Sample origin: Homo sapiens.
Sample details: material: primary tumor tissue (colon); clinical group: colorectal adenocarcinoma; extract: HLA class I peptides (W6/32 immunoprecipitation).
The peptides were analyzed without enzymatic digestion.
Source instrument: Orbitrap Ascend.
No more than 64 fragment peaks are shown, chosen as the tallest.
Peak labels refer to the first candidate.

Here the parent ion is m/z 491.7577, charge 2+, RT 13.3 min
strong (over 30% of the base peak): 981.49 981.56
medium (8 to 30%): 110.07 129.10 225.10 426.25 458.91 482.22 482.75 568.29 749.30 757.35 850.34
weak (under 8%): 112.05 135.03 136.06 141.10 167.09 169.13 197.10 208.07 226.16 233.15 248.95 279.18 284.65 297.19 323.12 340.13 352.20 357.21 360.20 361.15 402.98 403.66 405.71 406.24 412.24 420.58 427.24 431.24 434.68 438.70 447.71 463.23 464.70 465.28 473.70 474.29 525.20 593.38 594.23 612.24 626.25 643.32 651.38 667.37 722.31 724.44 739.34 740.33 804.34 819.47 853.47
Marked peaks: 568.29 (y5+); 110.07 (imm H); 482.75 (parent-H2O++); 667.37 (y6+); 284.65 (y5++); 431.24 (y4+); 427.24 (y8++); 853.47 (y8+); 360.20 (y3+)
Best hit: ESVVHAGQR
How sure: 0.90
Mods: none; Share of listed intensity explained: 12%; Neutral mass: 981.501 Da; Order taken from the database: S2-V3, G7-R9